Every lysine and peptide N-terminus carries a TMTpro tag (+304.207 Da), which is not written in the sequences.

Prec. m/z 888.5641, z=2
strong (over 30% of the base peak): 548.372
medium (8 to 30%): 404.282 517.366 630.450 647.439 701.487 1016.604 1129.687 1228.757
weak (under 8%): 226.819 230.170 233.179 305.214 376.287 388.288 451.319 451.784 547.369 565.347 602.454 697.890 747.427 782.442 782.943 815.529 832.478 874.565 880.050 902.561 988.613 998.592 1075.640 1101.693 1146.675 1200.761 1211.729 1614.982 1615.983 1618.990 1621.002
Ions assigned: 451.319: y1, 548.372: y2, 647.439: y3, 874.565: y5, 1075.640: y7, 1146.675: y8, 404.282: b1, 517.366: b2, 630.450: b3, 701.487: b4, 815.529: b5, 902.561: b6, 1016.604: b7, 1129.687: b8, 1228.757: b9, 998.592: b7-H2O, 1211.729: b9-NH3, 376.287: a1, 602.454: a3, 988.613: a7, 1101.693: a8, 1200.761: a9, 880.050: prec-NH3²⁺, 305.214: cleaved tag
Interpretation: VLLANSNLVPK - high, 99%
Elemental formula: C69[13C]14H144N16[15N]4O21 | Monoisotopic mass: 1775.1166 Da | Intensity explained: 84% | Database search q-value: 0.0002 | Taxon: Bdellovibrio bacteriovorus | Measured neutral mass: 1775.114 Da | Order not shown by the fragments: none

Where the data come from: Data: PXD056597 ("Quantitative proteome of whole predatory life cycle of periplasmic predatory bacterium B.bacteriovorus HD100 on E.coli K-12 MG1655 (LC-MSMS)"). Sampled organism(s): Bdellovibrio bacteriovorus HD100. Sample conditions: strain: HD100 and K-12 MG1655; material: cell pellet; genotype: wild type; medium: Ca/HEPES buffer. Cleaved with trypsin. The data come from Orbitrap Fusion Lumos.